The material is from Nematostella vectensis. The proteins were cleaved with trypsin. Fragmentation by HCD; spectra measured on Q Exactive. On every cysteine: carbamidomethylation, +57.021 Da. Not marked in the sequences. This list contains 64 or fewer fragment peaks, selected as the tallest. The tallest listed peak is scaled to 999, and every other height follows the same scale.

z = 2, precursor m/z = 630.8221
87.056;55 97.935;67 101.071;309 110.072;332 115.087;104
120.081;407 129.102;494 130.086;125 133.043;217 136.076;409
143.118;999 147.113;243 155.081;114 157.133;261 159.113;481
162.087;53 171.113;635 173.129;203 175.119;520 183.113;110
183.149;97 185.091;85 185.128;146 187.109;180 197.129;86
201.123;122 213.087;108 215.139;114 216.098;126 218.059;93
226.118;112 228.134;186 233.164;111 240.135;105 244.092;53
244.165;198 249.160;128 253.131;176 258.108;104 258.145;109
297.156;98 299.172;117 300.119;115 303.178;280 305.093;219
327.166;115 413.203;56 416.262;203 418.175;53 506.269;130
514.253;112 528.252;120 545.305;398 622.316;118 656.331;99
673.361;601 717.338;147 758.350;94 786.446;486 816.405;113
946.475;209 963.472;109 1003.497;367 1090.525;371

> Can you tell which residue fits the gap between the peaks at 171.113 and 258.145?
Measured gap 87.032 versus residue mass 87.032: a match to serine (S).

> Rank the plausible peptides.
GLSGCLQEIQR
Assignment confidence: confident, 99%

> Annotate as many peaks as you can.
a2 143.118
b2 171.113
y5 673.361
y1 175.119
y6 786.446
y4 545.305
y9 1090.525
y8 1003.497
imm. Q 101.071
y2 303.178
int(SGC) 305.093
imm. C(cam) 133.043
y7 946.475
int(LS-CO) 173.129
y3 416.262
int(LS) 201.123
int(LS-H2O) 183.113
b3 258.145
b3-H2O 240.135
int(QE) 258.108
y5-NH3 656.331
b4-H2O 297.156
int(GC) 218.059
int(LSGC) 418.175

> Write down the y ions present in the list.
y1, y2, y3, y4, y5, y6, y7, y8 and y9.